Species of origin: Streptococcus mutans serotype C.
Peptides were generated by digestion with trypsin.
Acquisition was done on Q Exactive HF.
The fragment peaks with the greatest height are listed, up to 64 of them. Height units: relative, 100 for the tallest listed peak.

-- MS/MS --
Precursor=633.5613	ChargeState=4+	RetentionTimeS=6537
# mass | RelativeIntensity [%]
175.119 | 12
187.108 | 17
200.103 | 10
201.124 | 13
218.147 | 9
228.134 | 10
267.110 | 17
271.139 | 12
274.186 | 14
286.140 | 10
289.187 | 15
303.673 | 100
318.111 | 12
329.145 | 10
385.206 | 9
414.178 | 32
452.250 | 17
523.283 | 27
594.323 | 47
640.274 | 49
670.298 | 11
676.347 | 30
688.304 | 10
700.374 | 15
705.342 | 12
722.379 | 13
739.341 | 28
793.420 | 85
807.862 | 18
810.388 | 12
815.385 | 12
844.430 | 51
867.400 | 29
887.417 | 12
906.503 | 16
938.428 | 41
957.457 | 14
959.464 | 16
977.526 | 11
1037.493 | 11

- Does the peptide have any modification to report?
  No reportable modification.

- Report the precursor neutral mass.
  The calculation (m/z − 1.00728) × 4 returns 2530.216 Da.

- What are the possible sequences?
  - EHFPEVQAVEMEGAAIAQAAYAAK [confident]

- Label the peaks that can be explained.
  200.103 → internal QA
201.124 → y2-NH3
218.147 → y2
228.134 → internal VQ
267.110 → b2
271.139 → internal AQA
289.187 → y3
318.111 → internal MEG
329.145 → internal EGAA
414.178 → b3
452.250 → y4
523.283 → y5
594.323 → y6
640.274 → b5
722.379 → y7
739.341 → b6
793.420 → y8
867.400 → b7
906.503 → y9
938.428 → b8
977.526 → y10
1037.493 → b9
Likely interfering peptide: LDGVINIDVDPAC(+57.02)LVER (3+), giving y1 175.119, b3 286.140, b4 385.206, y5 676.347, y7 844.430, y8 959.464